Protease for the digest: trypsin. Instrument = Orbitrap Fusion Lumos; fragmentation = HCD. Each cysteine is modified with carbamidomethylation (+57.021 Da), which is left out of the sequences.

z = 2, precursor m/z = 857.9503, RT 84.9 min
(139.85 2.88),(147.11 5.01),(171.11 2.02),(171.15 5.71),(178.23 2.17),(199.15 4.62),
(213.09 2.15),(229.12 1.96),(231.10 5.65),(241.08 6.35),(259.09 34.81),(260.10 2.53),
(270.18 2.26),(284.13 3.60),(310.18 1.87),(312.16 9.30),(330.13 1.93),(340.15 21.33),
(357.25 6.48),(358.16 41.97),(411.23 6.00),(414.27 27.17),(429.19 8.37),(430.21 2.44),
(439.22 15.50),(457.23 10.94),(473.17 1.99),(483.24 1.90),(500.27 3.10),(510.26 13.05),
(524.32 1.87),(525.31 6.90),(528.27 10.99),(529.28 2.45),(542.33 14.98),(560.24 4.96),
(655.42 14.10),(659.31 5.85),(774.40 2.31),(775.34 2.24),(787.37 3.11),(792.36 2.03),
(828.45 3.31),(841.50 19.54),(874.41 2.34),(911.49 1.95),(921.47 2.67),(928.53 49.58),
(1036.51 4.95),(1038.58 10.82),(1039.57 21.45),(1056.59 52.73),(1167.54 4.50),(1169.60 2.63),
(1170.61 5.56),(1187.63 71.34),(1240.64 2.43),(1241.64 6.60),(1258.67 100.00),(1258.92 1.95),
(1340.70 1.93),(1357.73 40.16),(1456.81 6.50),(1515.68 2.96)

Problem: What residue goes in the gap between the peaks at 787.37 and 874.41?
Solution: The spacing comes out at 87.04. That corresponds to serine (S), residue mass 87.03.

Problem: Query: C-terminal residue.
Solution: K (lysine).

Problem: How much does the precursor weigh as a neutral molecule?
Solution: 1713.886 Da, calculated as (m/z − 1.00728) × 2.

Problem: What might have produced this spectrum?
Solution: EEVVAMQSWLQGPLK (very high)

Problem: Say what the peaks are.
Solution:
- 1258.67: y11
- 1187.63: y10
- 1056.59: y9
- 928.53: y8
- 358.16: b3
- 1357.73: y12
- 259.09: b2
- 414.27: y4
- 340.15: b3-H2O
- 841.50: y7
- 439.22: b4-H2O
- 542.33: y5
- 655.42: y6
- 510.26: b5-H2O
- 528.27: b5
- 457.23: b4
- 1038.58: y9-H2O
- 525.31: y5-NH3
- 1241.64: y11-NH3
- 1456.81: y13
- 357.25: y3
- 241.08: b2-H2O
- 659.31: b6
- 171.15: internal VV-CO
- 231.10: a2
- 1170.61: y10-NH3
- 147.11: y1
- 199.15: internal VV
- 787.37: b7
- 500.27: a5
- 430.21: internal VAMQ
- 874.41: b8
- 270.18: internal VVA
- 171.11: internal VA
- 229.12: internal EV
- 1340.70: y12-NH3